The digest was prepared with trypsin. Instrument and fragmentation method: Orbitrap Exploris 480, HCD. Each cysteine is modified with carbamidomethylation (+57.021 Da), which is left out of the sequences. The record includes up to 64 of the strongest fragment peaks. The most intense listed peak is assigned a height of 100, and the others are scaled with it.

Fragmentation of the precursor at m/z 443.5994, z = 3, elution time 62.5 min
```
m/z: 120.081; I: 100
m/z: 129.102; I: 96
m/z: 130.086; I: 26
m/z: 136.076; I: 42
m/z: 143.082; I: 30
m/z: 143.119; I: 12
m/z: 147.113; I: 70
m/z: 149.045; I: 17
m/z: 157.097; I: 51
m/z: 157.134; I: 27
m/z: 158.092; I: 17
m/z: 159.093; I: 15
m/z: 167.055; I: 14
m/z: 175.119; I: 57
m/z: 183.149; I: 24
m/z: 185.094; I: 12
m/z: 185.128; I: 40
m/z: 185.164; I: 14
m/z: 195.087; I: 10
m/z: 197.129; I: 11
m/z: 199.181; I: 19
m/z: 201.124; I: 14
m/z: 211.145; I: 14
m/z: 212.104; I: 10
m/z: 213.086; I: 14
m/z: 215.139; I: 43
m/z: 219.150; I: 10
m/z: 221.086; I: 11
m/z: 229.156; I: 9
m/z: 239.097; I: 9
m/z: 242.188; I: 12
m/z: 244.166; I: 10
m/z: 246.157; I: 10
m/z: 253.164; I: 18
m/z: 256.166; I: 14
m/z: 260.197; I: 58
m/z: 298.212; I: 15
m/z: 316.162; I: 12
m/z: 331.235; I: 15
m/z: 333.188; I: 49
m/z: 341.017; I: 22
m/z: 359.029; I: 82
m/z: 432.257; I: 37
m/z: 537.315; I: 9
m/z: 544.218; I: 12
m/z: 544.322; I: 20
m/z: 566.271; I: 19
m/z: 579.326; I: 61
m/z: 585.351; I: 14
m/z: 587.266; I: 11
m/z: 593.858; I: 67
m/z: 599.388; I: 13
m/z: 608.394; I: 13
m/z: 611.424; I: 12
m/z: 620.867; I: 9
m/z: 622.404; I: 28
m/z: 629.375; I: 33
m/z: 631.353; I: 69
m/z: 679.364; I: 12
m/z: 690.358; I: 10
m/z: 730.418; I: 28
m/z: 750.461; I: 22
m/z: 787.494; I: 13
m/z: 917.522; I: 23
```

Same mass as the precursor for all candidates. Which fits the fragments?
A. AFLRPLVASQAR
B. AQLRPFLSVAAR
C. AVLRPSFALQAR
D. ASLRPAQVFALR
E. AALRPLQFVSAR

E
A count of matched b and y ions gives 5 for A, 3 for B, 3 for C, 2 for D and 13 for E.

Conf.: 99%
Ions assigned: [(120.081, "F immonium"), (143.082, "b2"), (158.092, "y1-NH3"), (175.119, "y1"), (246.157, "y2"), (256.166, "b3"), (316.162, "y3-NH3"), (333.188, "y3"), (432.257, "y4"), (537.315, "y9++"), (579.326, "y5"), (593.858, "y10++"), (620.867, "y11-NH3++"), (622.404, "b6"), (629.375, "y11++"), (690.358, "y6-NH3"), (750.461, "b7"), (917.522, "y8")]